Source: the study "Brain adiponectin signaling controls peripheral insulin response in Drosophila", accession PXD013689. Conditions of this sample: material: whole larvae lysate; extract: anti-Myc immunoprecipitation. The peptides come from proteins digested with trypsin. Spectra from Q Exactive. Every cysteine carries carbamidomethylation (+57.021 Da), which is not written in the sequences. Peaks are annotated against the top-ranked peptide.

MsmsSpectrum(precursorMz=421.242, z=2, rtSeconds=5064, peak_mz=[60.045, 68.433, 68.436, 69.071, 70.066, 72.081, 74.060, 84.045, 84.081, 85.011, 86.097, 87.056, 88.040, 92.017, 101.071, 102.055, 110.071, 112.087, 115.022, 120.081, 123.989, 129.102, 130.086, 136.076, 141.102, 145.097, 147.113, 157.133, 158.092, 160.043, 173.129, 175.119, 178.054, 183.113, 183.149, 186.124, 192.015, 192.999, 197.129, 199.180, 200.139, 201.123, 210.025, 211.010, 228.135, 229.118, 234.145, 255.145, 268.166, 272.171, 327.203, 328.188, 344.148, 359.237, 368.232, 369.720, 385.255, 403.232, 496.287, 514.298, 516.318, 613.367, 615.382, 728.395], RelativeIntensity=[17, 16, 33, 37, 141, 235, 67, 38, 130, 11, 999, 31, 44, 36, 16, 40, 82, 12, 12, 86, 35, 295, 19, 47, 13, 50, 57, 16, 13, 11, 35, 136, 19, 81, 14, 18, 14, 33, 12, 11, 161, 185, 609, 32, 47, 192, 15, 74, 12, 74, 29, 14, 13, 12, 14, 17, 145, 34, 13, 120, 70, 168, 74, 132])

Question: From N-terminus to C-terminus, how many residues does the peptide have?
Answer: 7 residues.

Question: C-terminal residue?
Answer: Arginine [R].

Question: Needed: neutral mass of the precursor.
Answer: (m/z − 1.00728) × 2 = 840.469 Da.

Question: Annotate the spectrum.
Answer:
* 70.066 = imm(P)
* 72.081 = imm(V)
* 84.045 = imm(E-H2O)
* 86.097 = imm(L/I)
* 88.040 = imm(D)
* 102.055 = imm(E)
* 112.087 = imm(R-NH3)
* 158.092 = y1-NH3
* 175.119 = y1
* 201.123 = a2
* 229.118 = b2
* 255.145 = y2-NH3
* 272.171 = y2
* 328.188 = b3
* 344.148 = int. DVE
* 368.232 = y3-NH3
* 385.255 = y3
* 496.287 = y4-H2O
* 514.298 = y4
* 613.367 = y5
* 728.395 = y6

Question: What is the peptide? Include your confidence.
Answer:
#1 IDVEIPR	confident, 99%

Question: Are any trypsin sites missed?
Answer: Missed cleavages: none.